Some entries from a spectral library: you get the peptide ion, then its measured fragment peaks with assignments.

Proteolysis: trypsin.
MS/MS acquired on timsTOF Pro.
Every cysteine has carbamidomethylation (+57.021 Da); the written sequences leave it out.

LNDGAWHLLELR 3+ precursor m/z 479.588
243.130|5 int. LE,
245.129|9,
288.199|8 y2,
303.105|5,
307.117|8,
310.111|7,
314.148|5,
324.144|7 int. WH,
346.221|6,
358.131|7,
368.152|5,
374.229|8,
384.101|6,
390.737|29 y6^2+,
407.226|5,
424.205|9,
437.227|16 int. WHL,
437.750|6,
442.217|6,
445.300|6,
474.779|5 y7-H2O^2+,
484.278|12,
489.196|6,
519.308|5,
530.327|54 y4,
533.279|6,
539.236|6,
588.261|6,
614.371|5,
623.313|5 b11-NH3^2+,
627.358|7,
643.412|100 y5,
653.827|7 y11-NH3^2+,
662.336|6 y11^2+,
763.445|22 y6-NH3,
780.470|97 y6,
780.500|11,
966.549|29 y7,
968.256|5,
1038.604|5
Probability correct: 90%

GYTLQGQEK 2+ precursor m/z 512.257
193.094|4 a2,
221.090|12 b2,
276.151|7 y2,
283.084|4,
304.127|16 b3-H2O,
304.158|4,
322.141|17 b3,
343.193|6 int. TLQ,
353.172|4,
361.657|5,
386.202|12 y3-H2O,
389.218|10,
408.155|4,
416.214|6,
425.178|9,
432.205|5,
436.217|4,
443.184|8 int. QGQE,
443.225|6 y4-H2O,
444.204|12 y4-NH3,
445.235|4,
461.233|25 y4,
474.748|5,
500.280|7,
528.274|4,
555.240|10,
571.282|20 y5-H2O,
572.266|72 y5-NH3,
589.291|58 y5,
629.318|4,
640.315|5,
685.356|12,
702.374|94 y6,
735.424|4,
786.394|6 y7-NH3,
786.415|8,
787.409|16,
803.421|100 y7,
814.420|13,
1005.493|12
Probability correct: 99%

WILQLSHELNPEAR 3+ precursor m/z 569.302
242.150|15 int. LQ,
246.153|13 y2,
255.148|13,
272.174|33 a2,
300.167|8 b2,
354.143|22,
355.230|15 int. ILQ,
375.194|8 y3,
421.216|16,
423.229|8,
445.264|9,
472.250|66 y4,
484.247|13,
548.623|8,
578.253|9,
583.300|18 y10^2+,
586.292|54 y5,
638.817|18 y11-NH3^2+,
639.315|26 y11-NH3^2+ isotope,
646.337|8,
647.837|31,
680.359|25,
686.350|10,
699.378|72 y6,
701.384|8,
705.377|23,
708.354|32,
787.935|9,
788.416|9,
805.391|9,
828.418|100 y7,
935.484|16,
965.478|49 y8,
1052.502|15 y9,
1053.504|26,
1148.571|9 y10-NH3,
1166.603|12,
1406.730|68 y12,
1417.718|15,
1519.821|53 y13
Probability correct: 99%